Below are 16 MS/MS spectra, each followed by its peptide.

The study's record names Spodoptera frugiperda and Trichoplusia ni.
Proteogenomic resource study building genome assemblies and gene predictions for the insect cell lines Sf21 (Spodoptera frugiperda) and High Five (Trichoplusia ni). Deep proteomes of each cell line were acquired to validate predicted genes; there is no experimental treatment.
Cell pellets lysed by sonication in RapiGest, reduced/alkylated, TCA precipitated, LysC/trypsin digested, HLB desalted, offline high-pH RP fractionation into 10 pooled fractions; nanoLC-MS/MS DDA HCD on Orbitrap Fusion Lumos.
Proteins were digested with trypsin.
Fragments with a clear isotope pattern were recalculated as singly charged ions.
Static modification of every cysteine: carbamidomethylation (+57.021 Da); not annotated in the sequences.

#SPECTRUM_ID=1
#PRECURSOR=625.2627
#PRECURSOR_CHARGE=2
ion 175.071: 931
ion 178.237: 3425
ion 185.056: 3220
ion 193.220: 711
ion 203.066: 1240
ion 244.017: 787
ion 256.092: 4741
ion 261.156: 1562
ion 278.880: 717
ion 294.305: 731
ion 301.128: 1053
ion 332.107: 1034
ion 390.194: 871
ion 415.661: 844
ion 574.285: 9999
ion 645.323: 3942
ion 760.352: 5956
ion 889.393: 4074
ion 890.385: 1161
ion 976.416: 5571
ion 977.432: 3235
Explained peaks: y3 = 261.16 | y4 = 390.19 | y6 = 574.29 | y7 = 645.32 | y8 = 760.35 | y9 = 889.39 | y10 = 976.42 | b2 = 203.07 | b2-H2O = 185.06 | b3-H2O = 256.09 | a2 = 175.07 | int. SED = 332.11
Top candidate: DSASEDAPSEGGK
Posterior probability: 0.99
Other contenders: none found
Organism: Trichoplusia ni | Order taken from the database: D1-S2, P8-S9, G11-K13

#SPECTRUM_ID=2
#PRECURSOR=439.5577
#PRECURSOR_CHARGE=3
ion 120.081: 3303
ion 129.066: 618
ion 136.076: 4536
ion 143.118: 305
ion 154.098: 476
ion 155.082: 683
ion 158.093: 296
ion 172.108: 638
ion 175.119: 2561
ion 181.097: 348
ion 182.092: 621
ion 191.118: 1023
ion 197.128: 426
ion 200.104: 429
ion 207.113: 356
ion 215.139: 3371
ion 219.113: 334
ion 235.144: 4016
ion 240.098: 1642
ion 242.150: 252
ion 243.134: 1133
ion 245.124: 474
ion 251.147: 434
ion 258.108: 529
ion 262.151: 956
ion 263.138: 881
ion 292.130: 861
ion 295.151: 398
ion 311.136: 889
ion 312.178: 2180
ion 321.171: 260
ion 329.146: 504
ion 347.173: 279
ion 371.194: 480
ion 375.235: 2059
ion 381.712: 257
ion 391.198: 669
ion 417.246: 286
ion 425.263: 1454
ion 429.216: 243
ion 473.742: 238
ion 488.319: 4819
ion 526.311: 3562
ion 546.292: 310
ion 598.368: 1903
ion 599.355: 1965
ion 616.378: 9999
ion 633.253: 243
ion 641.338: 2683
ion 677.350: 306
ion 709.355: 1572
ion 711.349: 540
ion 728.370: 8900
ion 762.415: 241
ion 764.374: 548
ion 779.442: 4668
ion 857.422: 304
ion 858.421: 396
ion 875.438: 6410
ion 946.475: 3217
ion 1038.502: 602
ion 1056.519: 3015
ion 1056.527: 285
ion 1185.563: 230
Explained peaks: y1 = 175.12 | y2 = 312.18 | y3 = 425.26 | y4 = 526.31 | y5 = 641.34 | y5++ = 321.17 | y6 = 728.37 | y7 = 875.44 | y8 = 946.48 | y8++ = 473.74 | b2 = 243.13 | b3 = 371.19 | y1-NH3 = 158.09 | y2-NH3 = 295.15 | y6-NH3 = 711.35 | y7-H2O = 857.42 | y7-H2O++ = 429.22 | y9-H2O = 1056.52 | y10-H2O = 1185.56 | a2 = 215.14 | int. QA-CO = 172.11 | int. AF-CO = 191.12 | int. QA = 200.10 | int. AF = 219.11 | int. EQ-H2O = 240.10 | int. EQ = 258.11 | int. EQA-H2O = 311.14 | int. EQA = 329.15 | int. QAF = 347.17 | imm F = 120.08
Top candidate: LEQAFSDTLHR
Posterior probability: 0.99
Other contenders: none found
Organism: Trichoplusia ni | Order taken from the database: L1-E2

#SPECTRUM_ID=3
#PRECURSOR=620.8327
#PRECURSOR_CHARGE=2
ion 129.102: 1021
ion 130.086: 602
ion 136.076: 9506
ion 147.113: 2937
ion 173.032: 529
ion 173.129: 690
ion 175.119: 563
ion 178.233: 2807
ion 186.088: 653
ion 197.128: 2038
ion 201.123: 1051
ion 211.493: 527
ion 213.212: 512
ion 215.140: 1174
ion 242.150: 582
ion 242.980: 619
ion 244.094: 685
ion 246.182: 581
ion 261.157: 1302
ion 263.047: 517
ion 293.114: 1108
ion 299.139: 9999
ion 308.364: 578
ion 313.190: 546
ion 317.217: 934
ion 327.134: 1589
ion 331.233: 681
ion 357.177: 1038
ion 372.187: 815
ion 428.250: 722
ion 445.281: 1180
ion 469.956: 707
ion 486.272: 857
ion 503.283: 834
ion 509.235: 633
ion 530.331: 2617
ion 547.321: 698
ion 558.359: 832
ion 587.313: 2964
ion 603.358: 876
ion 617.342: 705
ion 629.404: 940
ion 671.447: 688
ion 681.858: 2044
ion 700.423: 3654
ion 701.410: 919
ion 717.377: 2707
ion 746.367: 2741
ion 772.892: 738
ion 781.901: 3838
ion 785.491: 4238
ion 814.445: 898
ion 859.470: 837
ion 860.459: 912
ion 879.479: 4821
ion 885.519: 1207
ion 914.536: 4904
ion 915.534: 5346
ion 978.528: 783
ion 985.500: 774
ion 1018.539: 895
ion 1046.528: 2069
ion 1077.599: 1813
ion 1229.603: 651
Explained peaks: y1 = 147.11 | y2 = 246.18 | y3 = 317.22 | y4 = 445.28 | y5 = 558.36 | y6 = 671.45 | y7 = 785.49 | y8 = 914.54 | y9 = 1077.60 | b2 = 327.13 | y1-H2O = 129.10 | y1-NH3 = 130.09 | y4-NH3 = 428.25 | a2 = 299.14 | int. LQA = 313.19 | int. ENI = 357.18 | imm Y = 136.08 | y8 iso1 = 915.53
Top candidate: YYENILQAVK
Posterior probability: 0.99
Other contenders: none found
Organism: Trichoplusia ni | Order taken from the database: none

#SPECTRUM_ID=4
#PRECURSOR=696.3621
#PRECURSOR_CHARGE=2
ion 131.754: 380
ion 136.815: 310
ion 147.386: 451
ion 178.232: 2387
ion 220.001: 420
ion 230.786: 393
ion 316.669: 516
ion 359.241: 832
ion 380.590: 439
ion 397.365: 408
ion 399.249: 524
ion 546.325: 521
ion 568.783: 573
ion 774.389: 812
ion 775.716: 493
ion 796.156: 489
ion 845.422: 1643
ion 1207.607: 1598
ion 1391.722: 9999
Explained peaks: y3 = 359.24 | y6 = 774.39 | y7 = 845.42 | y10++ = 568.78 | y11 = 1207.61 | prec = 1391.72
Top candidate: ALAGPHAHYDIAR
Posterior probability: 0.90
Other contenders: none found
Organism: Trichoplusia ni | Order taken from the database: A1-L2, G4-H6, H8-D10, I11-R13

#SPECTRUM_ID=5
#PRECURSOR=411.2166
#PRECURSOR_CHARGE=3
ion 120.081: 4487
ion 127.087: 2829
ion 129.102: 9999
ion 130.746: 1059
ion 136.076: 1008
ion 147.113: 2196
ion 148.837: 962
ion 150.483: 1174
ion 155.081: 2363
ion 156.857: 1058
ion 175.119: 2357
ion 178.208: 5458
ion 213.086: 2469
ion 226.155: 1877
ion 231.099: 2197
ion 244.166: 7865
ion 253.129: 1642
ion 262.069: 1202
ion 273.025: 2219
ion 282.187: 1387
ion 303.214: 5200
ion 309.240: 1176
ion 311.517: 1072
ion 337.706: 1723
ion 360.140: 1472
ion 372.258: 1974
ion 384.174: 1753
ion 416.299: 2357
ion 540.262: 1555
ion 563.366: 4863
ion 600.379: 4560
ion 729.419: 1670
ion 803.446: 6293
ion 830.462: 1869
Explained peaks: y1 = 147.11 | y2 = 244.17 | y3 = 372.26 | y5 = 600.38 | y6 = 729.42 | y7 = 830.46 | y1-H2O = 129.10 | y2-H2O = 226.16 | b3-H2O = 253.13 | b4-H2O = 384.17 | int. TEE = 360.14
Top candidate: QAAMTEEVKPK
Posterior probability: 0.99
Other contenders: none found
Organism: Trichoplusia ni | Order taken from the database: Q1-M4, E7-V8

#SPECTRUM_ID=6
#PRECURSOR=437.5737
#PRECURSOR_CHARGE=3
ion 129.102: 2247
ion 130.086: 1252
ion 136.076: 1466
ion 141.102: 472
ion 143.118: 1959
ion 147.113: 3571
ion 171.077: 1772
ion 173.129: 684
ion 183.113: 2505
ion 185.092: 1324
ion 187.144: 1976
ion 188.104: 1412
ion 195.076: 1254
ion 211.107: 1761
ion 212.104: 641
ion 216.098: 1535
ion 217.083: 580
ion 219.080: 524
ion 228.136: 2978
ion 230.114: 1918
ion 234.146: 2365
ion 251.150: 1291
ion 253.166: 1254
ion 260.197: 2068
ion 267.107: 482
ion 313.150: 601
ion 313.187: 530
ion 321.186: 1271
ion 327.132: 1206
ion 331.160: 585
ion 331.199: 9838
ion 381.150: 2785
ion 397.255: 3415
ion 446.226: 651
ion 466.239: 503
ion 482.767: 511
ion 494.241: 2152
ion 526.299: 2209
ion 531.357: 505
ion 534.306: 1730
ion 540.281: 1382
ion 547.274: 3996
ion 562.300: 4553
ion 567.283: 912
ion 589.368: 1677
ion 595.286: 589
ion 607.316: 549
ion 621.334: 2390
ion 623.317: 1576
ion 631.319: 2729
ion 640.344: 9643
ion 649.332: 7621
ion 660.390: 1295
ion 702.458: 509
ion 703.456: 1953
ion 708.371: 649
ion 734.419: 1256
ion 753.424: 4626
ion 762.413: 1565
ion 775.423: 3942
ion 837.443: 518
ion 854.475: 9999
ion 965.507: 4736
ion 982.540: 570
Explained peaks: y1 = 147.11 | y2 = 260.20 | y3 = 397.26 | y4 = 526.30 | y5 = 640.34 | y6 = 753.42 | y7 = 854.48 | y8 = 982.54 | b2 = 228.14 | y1-H2O = 129.10 | y1-NH3 = 130.09 | y5-NH3 = 623.32 | y7-NH3 = 837.44 | y8-NH3 = 965.51 | y8-H2O++ = 482.77 | b2-NH3 = 211.11 | b5-H2O = 540.28 | int. TQT-H2O = 313.15 | int. TQT = 331.16 | int. NEH = 381.15
Top candidate: LNTQTLNEHLK
Posterior probability: 0.99
Other contenders: none found
Order taken from the database: L1-N2

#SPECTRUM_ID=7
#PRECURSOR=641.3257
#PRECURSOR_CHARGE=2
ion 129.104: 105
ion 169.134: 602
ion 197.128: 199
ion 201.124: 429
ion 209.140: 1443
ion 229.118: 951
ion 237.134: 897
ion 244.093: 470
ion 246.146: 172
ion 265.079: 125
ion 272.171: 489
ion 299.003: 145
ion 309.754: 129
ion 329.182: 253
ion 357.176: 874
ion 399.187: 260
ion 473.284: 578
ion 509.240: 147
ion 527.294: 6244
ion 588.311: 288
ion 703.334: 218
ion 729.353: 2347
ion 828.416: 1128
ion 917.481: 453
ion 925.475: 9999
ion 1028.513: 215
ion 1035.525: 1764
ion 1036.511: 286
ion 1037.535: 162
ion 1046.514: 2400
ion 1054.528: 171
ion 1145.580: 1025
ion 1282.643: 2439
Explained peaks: y2 = 272.17 | y5 = 527.29 | y7 = 729.35 | y8 = 828.42 | y9 = 925.48 | b2 = 229.12 | b3 = 357.18 | y10-H2O = 1035.53 | y10-NH3 = 1036.51 | a2 = 201.12 | a3 = 329.18 | int. PV-CO = 169.13 | int. PV = 197.13 | int. DQ = 244.09 | int. PVSD = 399.19
Top candidate: LDQPVSDPASPR
Posterior probability: 0.99
Other contenders: none found
Order taken from the database: L1-D2, S6-D7, P8-S10, P11-R12

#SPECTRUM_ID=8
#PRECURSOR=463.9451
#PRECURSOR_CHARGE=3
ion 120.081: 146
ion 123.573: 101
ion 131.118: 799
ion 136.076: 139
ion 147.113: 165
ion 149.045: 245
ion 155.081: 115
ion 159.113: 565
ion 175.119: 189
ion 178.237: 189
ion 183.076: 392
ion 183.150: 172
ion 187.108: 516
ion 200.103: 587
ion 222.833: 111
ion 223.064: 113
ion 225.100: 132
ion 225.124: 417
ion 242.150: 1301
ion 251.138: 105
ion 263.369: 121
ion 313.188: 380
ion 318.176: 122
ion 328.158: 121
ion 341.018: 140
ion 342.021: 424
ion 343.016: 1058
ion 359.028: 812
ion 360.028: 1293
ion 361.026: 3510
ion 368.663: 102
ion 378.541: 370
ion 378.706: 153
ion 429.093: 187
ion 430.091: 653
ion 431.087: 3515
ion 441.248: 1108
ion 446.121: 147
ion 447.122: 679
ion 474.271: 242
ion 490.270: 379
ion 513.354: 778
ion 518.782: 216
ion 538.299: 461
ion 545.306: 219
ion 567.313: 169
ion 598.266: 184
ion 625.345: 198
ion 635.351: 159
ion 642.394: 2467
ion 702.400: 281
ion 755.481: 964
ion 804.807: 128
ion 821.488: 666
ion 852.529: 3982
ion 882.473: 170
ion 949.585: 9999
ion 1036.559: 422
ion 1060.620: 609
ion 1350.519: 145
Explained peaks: y1 = 147.11 | y4 = 513.35 | y5 = 642.39 | y6 = 755.48 | y7 = 852.53 | y8 = 949.59 | b2 = 242.15 | b3 = 313.19 | b4 = 441.25 | b5 = 538.30 | b6 = 635.35 | y9-NH3 = 1060.62 | b2-NH3 = 225.12 | int. QA = 200.10
Top candidate: LQAQPPIEIRPK
Posterior probability: 0.99
Other contenders: none found
Organism: Trichoplusia ni | Order taken from the database: L1-Q2, I9-P11

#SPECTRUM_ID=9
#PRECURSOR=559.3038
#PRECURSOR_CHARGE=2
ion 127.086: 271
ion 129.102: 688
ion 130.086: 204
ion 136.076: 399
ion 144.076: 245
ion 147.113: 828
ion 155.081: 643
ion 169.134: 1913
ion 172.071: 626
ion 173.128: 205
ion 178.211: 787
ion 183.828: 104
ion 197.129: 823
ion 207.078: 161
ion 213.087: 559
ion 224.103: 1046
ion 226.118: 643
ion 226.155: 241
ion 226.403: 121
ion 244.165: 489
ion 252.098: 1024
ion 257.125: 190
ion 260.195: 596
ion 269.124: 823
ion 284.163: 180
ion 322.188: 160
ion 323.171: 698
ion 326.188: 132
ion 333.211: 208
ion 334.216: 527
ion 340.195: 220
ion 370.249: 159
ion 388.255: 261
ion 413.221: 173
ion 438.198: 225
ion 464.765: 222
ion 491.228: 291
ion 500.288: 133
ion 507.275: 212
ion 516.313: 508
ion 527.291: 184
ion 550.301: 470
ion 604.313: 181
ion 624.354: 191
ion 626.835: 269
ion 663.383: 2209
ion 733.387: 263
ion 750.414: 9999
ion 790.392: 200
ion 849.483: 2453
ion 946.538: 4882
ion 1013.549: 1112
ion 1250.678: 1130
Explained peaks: y1 = 147.11 | y2 = 260.20 | y3 = 388.26 | y4 = 516.31 | y5 = 663.38 | y6 = 750.41 | y7 = 849.48 | y8 = 946.54 | b2 = 172.07 | b3 = 269.12 | y1-H2O = 129.10 | y1-NH3 = 130.09 | y6-NH3 = 733.39 | y8-H2O++ = 464.77 | b3-NH3 = 252.10 | b5-NH3 = 438.20 | a2 = 144.08 | prec-H2O++ = 550.30 | int. GP-CO = 127.09 | int. GP = 155.08 | int. PV-CO = 169.13 | int. PV = 197.13 | int. QQ = 257.13 | int. PVS = 284.16 | int. SFQQ = 491.23
Top candidate: NGPVSFQQLK
Posterior probability: 0.99
Other contenders: none found
Organism: Trichoplusia ni | Order taken from the database: N1-G2

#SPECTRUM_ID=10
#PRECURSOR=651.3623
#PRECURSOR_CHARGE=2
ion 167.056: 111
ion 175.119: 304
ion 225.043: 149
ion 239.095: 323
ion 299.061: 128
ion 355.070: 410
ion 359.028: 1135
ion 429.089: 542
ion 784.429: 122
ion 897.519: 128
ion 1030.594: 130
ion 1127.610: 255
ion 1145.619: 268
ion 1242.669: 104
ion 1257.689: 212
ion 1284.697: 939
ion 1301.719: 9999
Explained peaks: y1 = 175.12 | y10 = 1030.59 | y11 = 1145.62 | b8 = 784.43 | b9 = 897.52 | b11 = 1127.61 | prec = 1301.72
Top candidate: RDVTGLAALTER
Posterior probability: 0.90
Other contenders: none found
Organism: Trichoplusia ni | Order taken from the database: V3-A8, T10-E11

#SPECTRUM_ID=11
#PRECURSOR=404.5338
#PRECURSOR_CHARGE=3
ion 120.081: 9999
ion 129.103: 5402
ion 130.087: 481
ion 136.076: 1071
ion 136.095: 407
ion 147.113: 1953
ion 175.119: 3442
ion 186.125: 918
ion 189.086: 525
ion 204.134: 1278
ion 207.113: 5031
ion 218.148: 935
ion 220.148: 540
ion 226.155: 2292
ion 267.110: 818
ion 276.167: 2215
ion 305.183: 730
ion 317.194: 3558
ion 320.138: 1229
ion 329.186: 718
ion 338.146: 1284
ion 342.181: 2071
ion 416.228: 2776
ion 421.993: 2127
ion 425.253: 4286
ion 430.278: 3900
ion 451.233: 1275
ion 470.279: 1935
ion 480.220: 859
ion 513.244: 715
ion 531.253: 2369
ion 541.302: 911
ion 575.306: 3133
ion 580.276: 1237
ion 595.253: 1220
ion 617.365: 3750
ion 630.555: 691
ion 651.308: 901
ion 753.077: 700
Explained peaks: y1 = 175.12 | y2 = 276.17 | y4 = 480.22 | y5 = 595.25 | b2 = 226.16 | b4 = 470.28 | y4-CH4SO = 416.23 | y5-CH4SO = 531.25 | int. PPF = 342.18 | imm F = 120.08
Top candidate: KPPFFDGM[Oxidation]TR
Posterior probability: 0.99
Other contenders: none found
Organism: Trichoplusia ni | Order taken from the database: K1-P2, P3-F4, G7-M8

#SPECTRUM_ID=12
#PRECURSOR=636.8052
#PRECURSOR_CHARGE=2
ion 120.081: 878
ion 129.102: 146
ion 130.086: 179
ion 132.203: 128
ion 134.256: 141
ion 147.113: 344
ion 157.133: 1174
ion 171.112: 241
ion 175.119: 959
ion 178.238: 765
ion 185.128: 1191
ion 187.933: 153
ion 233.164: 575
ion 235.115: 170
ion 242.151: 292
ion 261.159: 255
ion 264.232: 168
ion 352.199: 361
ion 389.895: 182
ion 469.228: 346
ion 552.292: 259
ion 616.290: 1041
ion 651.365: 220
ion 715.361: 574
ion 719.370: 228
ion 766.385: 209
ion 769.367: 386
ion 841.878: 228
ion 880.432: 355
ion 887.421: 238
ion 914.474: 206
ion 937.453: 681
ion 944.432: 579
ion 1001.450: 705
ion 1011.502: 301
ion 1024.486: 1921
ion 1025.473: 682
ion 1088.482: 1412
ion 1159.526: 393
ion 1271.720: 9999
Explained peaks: y1 = 175.12 | y3 = 469.23 | y4 = 616.29 | y5 = 715.36 | y7 = 887.42 | y8 = 944.43 | y9 = 1001.45 | y10 = 1088.48 | y11 = 1159.53 | b2 = 185.13 | y4-CH4SO = 552.29 | y5-CH4SO = 651.37 | y6-CH4SO = 766.39 | y8-CH4SO = 880.43 | y9-CH4SO = 937.45 | y10-CH4SO = 1024.49 | a2 = 157.13 | imm F = 120.08
Top candidate: LASGGGDVFFM[Oxidation]R
Posterior probability: 0.99
Other contenders: none found
Order taken from the database: G6-D7, F10-M11

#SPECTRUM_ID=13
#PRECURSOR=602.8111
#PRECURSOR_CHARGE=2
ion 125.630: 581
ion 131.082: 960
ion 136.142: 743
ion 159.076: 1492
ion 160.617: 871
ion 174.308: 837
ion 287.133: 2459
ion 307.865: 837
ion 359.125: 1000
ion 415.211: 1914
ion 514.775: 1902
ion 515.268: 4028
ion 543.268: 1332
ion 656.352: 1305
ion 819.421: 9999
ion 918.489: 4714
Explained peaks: y3 = 415.21 | y4 = 543.27 | y5 = 656.35 | y6 = 819.42 | y7 = 918.49 | b2 = 159.08 | b3 = 287.13 | y8-NH3++ = 515.27 | a2 = 131.08
Top candidate: SAQVYIQHMK
Posterior probability: 0.99
Other contenders: none found
Order taken from the database: S1-A2, H8-K10

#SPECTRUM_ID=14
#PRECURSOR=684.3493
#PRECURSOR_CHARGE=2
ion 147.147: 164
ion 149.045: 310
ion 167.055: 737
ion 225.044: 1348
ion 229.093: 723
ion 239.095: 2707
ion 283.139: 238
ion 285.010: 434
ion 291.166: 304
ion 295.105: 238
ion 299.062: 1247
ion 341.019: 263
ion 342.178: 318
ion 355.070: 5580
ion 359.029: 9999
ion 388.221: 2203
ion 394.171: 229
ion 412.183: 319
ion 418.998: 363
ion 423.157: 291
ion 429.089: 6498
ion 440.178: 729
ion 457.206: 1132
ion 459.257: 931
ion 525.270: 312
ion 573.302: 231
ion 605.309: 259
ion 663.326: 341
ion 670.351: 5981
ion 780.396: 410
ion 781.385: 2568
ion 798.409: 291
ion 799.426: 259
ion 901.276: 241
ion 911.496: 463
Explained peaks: y3 = 291.17 | y4 = 388.22 | y5 = 459.26 | y6 = 573.30 | y7 = 670.35 | y8 = 798.41 | y9 = 911.50 | b4 = 457.21 | y8-H2O = 780.40 | y8-NH3 = 781.39 | b4-NH3 = 440.18 | int. PNA = 283.14 | int. NNI = 342.18
Top candidate: LDNNIQPNAPSGK
Posterior probability: 0.99
Other contenders: none found
Organism: Trichoplusia ni | Order taken from the database: L1-N4, S11-K13

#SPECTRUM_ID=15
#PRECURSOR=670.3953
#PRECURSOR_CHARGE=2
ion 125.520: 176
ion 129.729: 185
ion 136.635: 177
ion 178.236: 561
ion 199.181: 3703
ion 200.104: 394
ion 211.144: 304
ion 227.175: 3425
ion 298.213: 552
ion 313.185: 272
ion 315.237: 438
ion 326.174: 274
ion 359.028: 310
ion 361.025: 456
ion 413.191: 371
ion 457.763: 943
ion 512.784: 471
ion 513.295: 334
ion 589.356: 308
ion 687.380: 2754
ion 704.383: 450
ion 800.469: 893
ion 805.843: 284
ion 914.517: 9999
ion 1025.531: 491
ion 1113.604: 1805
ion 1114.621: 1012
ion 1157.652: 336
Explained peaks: y5 = 589.36 | y6 = 704.38 | y8 = 914.52 | y8++ = 457.76 | b2 = 227.18 | b3 = 298.21 | y9-H2O++ = 512.78 | a2 = 199.18 | int. AQ = 200.10 | int. PL = 211.14 | int. LAQ = 313.19 | int. PLD = 326.17
Top candidate: LLAQPLDVLETK
Posterior probability: 0.90
Other contenders: none found
Order taken from the database: P5-L6, V8-K12

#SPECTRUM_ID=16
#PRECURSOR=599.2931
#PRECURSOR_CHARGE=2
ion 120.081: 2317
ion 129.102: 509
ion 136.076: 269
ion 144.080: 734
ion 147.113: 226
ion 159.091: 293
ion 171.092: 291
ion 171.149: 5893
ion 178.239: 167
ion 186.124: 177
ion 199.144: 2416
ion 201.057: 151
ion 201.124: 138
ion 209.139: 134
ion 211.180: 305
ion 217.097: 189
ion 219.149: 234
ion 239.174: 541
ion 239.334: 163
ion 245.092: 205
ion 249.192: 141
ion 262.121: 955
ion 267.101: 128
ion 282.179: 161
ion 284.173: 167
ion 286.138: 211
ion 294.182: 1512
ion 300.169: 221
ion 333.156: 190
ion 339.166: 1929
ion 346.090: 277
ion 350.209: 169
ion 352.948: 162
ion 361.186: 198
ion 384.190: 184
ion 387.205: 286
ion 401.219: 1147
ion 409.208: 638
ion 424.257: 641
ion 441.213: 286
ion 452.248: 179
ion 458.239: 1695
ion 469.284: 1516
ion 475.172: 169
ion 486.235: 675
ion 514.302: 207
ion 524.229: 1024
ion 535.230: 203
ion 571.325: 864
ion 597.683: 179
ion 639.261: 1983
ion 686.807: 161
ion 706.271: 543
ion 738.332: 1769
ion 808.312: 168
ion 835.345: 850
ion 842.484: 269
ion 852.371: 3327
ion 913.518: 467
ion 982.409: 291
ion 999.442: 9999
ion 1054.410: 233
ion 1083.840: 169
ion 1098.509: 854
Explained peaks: y1 = 147.11 | y2 = 294.18 | y3 = 409.21 | y4 = 524.23 | y5 = 639.26 | y6 = 738.33 | y7 = 852.37 | y8 = 999.44 | y9 = 1098.51 | b2 = 199.14 | y1-H2O = 129.10 | y7-NH3 = 835.35 | y8-NH3 = 982.41 | a2 = 171.15 | int. FN = 262.12 | int. DDD = 346.09 | int. VFN = 361.19 | imm F = 120.08
Top candidate: VVFNVDDDFK
Posterior probability: 0.99
Other contenders: none found
Organism: Trichoplusia ni | Order taken from the database: none